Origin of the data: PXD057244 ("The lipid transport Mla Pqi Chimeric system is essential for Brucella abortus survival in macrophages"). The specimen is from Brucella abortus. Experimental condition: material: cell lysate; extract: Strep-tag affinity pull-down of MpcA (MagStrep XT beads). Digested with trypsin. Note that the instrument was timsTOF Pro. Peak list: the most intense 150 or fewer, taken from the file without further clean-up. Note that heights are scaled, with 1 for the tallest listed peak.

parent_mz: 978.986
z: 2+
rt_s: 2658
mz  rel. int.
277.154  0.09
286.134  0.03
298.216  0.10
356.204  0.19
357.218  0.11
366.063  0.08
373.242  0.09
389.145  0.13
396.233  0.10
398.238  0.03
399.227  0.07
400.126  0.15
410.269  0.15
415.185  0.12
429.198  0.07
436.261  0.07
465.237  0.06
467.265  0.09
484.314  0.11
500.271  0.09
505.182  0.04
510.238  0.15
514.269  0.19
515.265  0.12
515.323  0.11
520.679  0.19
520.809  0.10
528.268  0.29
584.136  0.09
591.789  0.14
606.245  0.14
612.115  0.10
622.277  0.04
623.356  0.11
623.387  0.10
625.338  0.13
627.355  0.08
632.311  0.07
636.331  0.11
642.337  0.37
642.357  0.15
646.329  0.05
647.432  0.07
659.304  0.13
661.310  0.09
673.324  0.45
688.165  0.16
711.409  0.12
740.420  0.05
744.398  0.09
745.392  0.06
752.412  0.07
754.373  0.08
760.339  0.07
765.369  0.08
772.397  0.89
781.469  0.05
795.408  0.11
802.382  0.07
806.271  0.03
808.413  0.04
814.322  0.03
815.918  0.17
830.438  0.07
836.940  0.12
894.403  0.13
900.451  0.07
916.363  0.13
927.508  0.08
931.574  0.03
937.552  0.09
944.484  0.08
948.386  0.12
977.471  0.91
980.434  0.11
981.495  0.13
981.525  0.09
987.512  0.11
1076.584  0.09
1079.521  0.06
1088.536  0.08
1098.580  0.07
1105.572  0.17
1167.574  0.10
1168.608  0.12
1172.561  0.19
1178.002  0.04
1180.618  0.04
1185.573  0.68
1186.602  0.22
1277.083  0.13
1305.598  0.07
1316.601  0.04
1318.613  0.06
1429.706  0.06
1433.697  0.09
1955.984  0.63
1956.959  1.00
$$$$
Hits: {"EGVIELMPTSDGTLYGFK": "99%"}
Elemental formula: C88H137N19O29S; Monoisotopic mass: 1955.9550 Da; From protein: Ornithine cyclodeaminase (ocd, Q59175); Species: Brucella abortus; Measured neutral mass: 1955.957 Da; Order not shown by the fragments: E1-I4, T9-S10, G12-T13, Y15-K18
Peak assignments: 277.15: y2-NH3, 399.23: b4, 500.27: a5, 514.27: y4, 528.27: b5, 627.36: y5, 744.40: a7, 754.37: b7-H2O, 772.40: b7, 900.45: y8, 1088.54: y10, 1167.57: y11-H2O, 1172.56: b11, 1185.57: y11, 1316.60: y12, 1429.71: y13